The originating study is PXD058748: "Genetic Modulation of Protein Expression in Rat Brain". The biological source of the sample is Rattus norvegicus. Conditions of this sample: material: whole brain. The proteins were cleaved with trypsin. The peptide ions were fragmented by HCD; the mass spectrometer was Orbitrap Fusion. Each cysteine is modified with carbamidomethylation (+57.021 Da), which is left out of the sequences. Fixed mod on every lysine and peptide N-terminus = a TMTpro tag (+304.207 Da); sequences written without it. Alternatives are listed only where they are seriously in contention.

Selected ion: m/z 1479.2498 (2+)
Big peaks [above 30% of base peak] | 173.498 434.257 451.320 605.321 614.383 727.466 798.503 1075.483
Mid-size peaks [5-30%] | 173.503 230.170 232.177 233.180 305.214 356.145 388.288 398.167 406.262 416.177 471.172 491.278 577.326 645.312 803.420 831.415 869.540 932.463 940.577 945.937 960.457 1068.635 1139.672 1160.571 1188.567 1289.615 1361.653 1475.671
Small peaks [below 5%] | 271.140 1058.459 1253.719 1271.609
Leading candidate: EGNPEEDITADQTNAQAAALYK - 99%
Mods: only the fixed ones | Matched intensity: 86% | Cleavages seen: 18 of 21 | Protein match: Macrophage-capping protein (Capg, Q6AYC4) | Protein positions: 233-254 | Species: Rattus norvegicus | Stretches of unproven order: P4-E5, A10-D11, Q12-T13
Annotation:
  451.320 y(1)
  614.383 y(2)
  727.466 y(3)
  798.503 y(4)
  869.540 y(5)
  940.577 y(6)
  1068.635 y(7)
  1139.672 y(8)
  1253.719 y(9)
  434.257 b(1)
  491.278 b(2)
  605.321 b(3)
  831.415 b(5)
  960.457 b(6)
  1075.483 b(7)
  1188.567 b(8)
  1289.615 b(9)
  1475.671 b(11)
  1058.459 b(7)-NH3
  1271.609 b(9)-H2O
  406.262 a(1)
  577.326 a(3)
  803.420 a(5)
  932.463 a(6)
  1160.571 a(8)
  271.140 int(AQA)
  356.145 int(PEE)
  398.167 int(GNPE)
  416.177 int(TADQ)
  471.172 int(PEED)
  305.214 tag ion